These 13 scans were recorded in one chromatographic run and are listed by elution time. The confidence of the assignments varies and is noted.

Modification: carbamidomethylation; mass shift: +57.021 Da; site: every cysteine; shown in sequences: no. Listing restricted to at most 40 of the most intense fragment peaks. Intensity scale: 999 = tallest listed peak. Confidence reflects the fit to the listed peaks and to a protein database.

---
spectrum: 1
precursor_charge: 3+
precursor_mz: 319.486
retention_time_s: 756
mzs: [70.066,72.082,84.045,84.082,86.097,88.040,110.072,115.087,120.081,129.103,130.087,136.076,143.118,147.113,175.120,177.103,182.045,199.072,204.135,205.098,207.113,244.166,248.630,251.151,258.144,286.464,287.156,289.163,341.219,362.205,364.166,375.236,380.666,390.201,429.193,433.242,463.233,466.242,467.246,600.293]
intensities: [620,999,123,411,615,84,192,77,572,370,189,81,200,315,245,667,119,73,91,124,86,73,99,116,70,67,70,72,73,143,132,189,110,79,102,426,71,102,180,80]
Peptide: VPCHVCGK - near certain, 99%
Fragment ions:
70.066 Imm-P
72.082 Imm-V
84.082 Imm-K-NH3
110.072 Imm-H
129.103 y1-H2O
130.087 y1-NH3
147.113 y1
204.135 y2
286.464 y7+++
364.166 y3
380.666 y6++
429.193 y7++
463.233 y4
600.293 y5

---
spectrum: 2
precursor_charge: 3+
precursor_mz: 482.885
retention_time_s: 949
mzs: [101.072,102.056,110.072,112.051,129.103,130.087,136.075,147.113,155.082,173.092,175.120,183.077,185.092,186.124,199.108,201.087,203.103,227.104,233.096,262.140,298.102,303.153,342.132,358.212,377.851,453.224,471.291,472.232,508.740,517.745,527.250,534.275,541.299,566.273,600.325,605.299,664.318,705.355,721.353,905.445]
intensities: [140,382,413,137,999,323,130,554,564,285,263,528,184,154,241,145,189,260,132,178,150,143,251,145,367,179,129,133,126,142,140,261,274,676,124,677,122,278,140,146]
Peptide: EADPEDGKPVM(+15.99)DK - near certain, 99%
Fragment ions:
102.056 a1
129.103 y1-H2O
130.087 y1-NH3
147.113 y1
173.092 a2
183.077 b2-H2O
186.124 internal GK
199.108 internal PE-CO
201.087 b2
227.104 internal PE
262.140 y2
298.102 b3-H2O
303.153 y5++
342.132 internal DPE
377.851 y10+++
453.224 y8++
508.740 y9-H2O++
517.745 y9++
527.250 internal PEDGK
534.275 y10-CH4SO++
541.299 y5-CH4SO
566.273 y10++
605.299 y5
905.445 y8

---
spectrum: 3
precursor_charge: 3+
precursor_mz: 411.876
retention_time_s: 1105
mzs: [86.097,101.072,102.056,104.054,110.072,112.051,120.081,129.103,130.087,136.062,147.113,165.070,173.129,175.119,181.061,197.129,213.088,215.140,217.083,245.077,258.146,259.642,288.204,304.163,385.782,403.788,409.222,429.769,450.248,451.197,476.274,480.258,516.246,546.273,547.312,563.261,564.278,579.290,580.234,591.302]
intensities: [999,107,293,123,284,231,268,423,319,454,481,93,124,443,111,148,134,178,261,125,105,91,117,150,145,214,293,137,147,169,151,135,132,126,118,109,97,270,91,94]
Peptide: IRM(+15.99)EPDETVK - very likely, 90%
Fragment ions:
86.097 Imm-L/I
102.056 Imm-E
104.054 Imm-M
129.103 y1-H2O
130.087 y1-NH3
147.113 y1
476.274 y4
546.273 b4
591.302 y5

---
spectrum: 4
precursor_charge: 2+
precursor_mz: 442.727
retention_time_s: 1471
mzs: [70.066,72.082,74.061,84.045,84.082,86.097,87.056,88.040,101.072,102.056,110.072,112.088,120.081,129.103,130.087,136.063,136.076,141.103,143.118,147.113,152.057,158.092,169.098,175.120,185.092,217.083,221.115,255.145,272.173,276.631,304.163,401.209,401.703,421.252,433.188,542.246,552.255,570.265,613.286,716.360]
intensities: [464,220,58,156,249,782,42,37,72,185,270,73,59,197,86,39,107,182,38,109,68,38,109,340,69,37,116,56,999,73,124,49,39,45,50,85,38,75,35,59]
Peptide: APSEIDPR - likely, 75%
Fragment ions:
70.066 Imm-P
84.045 Imm-E-H2O
86.097 Imm-L/I
88.040 Imm-D
102.056 Imm-E
112.088 Imm-R-NH3
141.103 a2
158.092 y1-NH3
169.098 b2
175.120 y1
185.092 internal PS
217.083 internal SE
255.145 y2-NH3
272.173 y2
542.246 internal PSEID
613.286 b6
716.360 y6

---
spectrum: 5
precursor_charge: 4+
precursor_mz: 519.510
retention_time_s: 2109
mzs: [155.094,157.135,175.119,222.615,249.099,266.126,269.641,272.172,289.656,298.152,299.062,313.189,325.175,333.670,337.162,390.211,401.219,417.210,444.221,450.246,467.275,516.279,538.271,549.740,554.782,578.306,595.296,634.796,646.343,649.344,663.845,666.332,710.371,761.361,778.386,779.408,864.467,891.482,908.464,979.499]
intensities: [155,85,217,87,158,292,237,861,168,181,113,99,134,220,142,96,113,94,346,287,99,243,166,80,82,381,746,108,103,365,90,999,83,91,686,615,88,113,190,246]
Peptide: GLHHEDGSQHIGLLHPGDR - very likely, 90%
Fragment ions:
175.119 y1
222.615 y4++
444.221 y4
549.740 b10++
634.796 b12++
864.467 y8

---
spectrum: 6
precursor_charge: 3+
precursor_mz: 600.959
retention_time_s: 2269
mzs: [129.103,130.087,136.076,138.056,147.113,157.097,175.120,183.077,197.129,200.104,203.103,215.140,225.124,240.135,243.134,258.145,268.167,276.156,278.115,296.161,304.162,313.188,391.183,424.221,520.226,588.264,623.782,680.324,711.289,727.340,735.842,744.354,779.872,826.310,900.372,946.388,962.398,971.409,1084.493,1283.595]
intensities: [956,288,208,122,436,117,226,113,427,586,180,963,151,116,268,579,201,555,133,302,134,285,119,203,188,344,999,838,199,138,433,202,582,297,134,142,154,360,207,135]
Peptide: ELAQIAGRPTEDEDEK - near certain, 99%
Fragment ions:
129.103 y1-H2O
130.087 y1-NH3
147.113 y1
200.104 internal AQ
215.140 a2
225.124 b2-H2O
243.134 b2
258.145 y2-H2O
276.156 y2
296.161 b3-H2O
313.188 internal LAQ
391.183 y3
424.221 b4-H2O
520.226 y4
588.264 y10++
623.782 y11++
680.324 y12++
735.842 y13-NH3++
744.354 y13++
779.872 y14++
962.398 y8

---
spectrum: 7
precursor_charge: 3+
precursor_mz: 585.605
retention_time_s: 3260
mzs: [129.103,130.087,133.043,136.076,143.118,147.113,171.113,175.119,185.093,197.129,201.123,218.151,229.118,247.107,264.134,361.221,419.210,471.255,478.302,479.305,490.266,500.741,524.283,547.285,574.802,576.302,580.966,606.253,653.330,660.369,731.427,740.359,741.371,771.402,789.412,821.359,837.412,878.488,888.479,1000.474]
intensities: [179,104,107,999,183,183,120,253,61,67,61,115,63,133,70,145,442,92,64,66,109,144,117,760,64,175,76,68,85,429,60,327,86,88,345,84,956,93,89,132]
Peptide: FSNQETCVEIGESVR - near certain, 99%
Fragment ions:
133.043 Imm-C(cam)
175.119 y1
361.221 y3
490.266 y4
547.285 y5
606.253 b5
660.369 y6
771.402 y7-H2O
789.412 y7
888.479 y8

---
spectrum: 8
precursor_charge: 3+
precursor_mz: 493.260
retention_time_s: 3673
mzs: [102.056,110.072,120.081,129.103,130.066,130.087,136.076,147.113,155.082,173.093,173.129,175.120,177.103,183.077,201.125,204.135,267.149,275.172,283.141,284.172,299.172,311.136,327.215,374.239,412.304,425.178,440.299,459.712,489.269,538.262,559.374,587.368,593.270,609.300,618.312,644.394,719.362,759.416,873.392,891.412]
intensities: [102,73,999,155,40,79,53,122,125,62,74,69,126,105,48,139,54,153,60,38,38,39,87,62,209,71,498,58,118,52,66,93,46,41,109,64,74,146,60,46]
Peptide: RLGIFGDTEDVAGK - near certain, 99%
Fragment ions:
102.056 Imm-E
120.081 Imm-F
129.103 y1-H2O
130.087 y1-NH3
147.113 y1
204.135 y2
275.172 y3
327.215 b3
374.239 y4
412.304 a4
440.299 b4
489.269 y5
559.374 a5
587.368 b5
618.312 y6
644.394 b6
719.362 y7
759.416 b7
873.392 y9-H2O
891.412 y9

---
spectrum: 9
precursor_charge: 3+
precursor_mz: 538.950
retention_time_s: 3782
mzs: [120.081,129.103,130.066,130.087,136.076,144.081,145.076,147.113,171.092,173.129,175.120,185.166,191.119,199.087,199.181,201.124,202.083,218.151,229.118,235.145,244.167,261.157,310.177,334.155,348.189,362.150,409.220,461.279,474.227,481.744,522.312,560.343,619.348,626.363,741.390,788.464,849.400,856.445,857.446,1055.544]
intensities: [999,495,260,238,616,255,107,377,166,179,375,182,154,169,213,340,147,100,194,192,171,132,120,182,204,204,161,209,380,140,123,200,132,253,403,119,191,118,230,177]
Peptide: EPNSSAQIDIVISNK - very likely, 90%
Fragment ions:
129.103 y1-H2O
130.087 y1-NH3
147.113 y1
261.157 y2
348.189 y3
461.279 y4
560.343 y5
788.464 y7

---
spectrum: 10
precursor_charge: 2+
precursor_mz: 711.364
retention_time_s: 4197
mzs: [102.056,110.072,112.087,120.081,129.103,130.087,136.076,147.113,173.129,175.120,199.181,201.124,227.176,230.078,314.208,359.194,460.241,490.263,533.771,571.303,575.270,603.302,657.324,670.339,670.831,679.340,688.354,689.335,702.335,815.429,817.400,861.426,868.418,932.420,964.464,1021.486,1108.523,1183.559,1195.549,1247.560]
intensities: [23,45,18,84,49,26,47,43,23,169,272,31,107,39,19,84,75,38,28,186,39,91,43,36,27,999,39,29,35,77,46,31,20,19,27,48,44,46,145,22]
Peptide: LLSSGFEIDTPDK - near certain, 99%
Fragment ions:
102.056 Imm-E
120.081 Imm-F
129.103 y1-H2O
130.087 y1-NH3
147.113 y1
199.181 a2
227.176 b2
314.208 b3
359.194 y3
460.241 y4
575.270 y5
670.339 y6-H2O
688.354 y6
817.400 y7
964.464 y8
1021.486 y9
1108.523 y10
1195.549 y11

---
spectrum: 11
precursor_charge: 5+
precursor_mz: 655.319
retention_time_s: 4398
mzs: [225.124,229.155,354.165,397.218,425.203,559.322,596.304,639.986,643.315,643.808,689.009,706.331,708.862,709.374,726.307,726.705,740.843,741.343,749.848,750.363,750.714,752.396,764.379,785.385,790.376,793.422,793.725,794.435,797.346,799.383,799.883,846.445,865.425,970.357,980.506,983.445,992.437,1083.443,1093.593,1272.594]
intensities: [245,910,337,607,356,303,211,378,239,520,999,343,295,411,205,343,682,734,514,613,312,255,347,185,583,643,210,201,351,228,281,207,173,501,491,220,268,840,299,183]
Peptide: VYAHIYHQHFDSVMQLQEEAHLNTSFK - very likely, 90%
Fragment ions:
596.304 y5
643.315 y11-H2O++
643.808 y11-NH3++
706.331 b11++
708.862 y12++
740.843 b12-H2O++
741.343 b12-NH3++
749.848 b12++
764.379 y13-NH3++
790.376 b13-H2O++
799.383 b13++
799.883 b13++ 13C
846.445 y7

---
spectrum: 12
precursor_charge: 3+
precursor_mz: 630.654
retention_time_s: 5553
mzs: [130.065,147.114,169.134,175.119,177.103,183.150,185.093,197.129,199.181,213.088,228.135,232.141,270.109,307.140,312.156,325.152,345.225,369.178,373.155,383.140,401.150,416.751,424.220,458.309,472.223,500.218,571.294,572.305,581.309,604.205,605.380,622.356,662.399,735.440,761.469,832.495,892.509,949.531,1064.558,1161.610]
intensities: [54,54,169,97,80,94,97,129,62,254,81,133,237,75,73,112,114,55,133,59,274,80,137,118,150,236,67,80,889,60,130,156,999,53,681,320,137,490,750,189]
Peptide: GDCDGVQINVPITFQVK - very likely, 90%
Fragment ions:
147.114 y1
416.751 y7++
604.205 b6
622.356 y5
735.440 y6
832.495 y7
Probable co-eluting peptide: VPDGMVGFIIGR (2+), giving y1 175.119, b2 197.129, y2 232.141, b3 312.156, y3 345.225, b4 369.178, y4 458.309, b5 500.218, y5 605.380, y6 662.399, y7 761.469, y8 892.509, y9 949.531, y10 1064.558, y11 1161.610

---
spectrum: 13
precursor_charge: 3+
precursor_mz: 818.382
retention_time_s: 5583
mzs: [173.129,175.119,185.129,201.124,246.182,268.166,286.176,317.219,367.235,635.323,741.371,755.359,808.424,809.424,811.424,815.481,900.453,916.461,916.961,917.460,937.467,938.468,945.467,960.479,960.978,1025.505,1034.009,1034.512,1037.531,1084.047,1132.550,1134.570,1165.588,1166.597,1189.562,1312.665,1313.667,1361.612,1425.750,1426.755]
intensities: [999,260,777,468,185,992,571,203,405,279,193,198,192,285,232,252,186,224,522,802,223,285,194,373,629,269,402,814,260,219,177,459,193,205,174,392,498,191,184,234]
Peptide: ANHSAFLFGFGDGGGGPTQTMLDR - very likely, 90%
Fragment ions:
175.119 y1
635.323 y5
741.371 b7
917.460 a9
945.467 b9
1132.550 y11
1189.562 y12
1361.612 y14
Probable co-eluting peptide: AITVFSPDGHLFQVEYAQEAVK (3+), giving b2 185.129, y2 246.182, b3 286.176, y3 317.219, y7 808.424, y8 937.467, b10 1025.505

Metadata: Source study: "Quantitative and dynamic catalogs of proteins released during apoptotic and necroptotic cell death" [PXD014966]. The sample was sourced from Homo sapiens. Conditions of this sample: time: 7 h; method: label-free. Digest: trypsin. Fragmentation was carried out by HCD.